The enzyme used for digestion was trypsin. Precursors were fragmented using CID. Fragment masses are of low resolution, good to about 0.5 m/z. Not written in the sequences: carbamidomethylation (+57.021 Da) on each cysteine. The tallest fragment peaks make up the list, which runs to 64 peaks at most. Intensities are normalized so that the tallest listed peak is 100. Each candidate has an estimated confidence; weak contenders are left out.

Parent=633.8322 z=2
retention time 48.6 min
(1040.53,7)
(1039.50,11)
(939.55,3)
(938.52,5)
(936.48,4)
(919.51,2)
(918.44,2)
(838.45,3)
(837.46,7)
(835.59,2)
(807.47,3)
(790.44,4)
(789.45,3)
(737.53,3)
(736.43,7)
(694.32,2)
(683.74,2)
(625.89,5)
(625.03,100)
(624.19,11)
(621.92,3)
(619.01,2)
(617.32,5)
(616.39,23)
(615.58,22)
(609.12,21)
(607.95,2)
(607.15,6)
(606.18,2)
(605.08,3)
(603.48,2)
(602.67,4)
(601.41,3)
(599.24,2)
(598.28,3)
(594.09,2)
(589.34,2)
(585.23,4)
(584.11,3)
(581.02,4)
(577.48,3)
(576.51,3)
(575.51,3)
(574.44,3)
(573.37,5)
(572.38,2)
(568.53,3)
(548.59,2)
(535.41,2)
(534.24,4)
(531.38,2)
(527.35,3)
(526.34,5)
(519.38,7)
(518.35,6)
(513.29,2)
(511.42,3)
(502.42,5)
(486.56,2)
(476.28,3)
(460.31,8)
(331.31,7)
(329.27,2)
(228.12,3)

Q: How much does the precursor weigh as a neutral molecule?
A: Applying (m/z − 1.00728) × 2 yields 1265.650 Da.

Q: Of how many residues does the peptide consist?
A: 11 residues in total.

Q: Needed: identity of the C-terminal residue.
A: Residue: lysine (K).

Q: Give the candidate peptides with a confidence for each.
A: INTTTYIEPSK
Probability correct: 0.99

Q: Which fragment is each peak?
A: 228.12 = b2, 329.27 = b3, 331.31 = y3, 460.31 = y4, 513.29 = b5-H2O, 531.38 = b5, 573.37 = y5, 625.03 = prec-H2O++, 694.32 = b6, 736.43 = y6, 737.53 = y6 M+1, 789.45 = b7-H2O, 790.44 = b7-NH3, 807.47 = b7, 837.46 = y7, 838.45 = y7 M+1, 918.44 = b8-H2O, 919.51 = b8-NH3, 936.48 = b8, 938.52 = y8, 939.55 = y8 M+1, 1039.50 = y9, 1040.53 = y9 M+1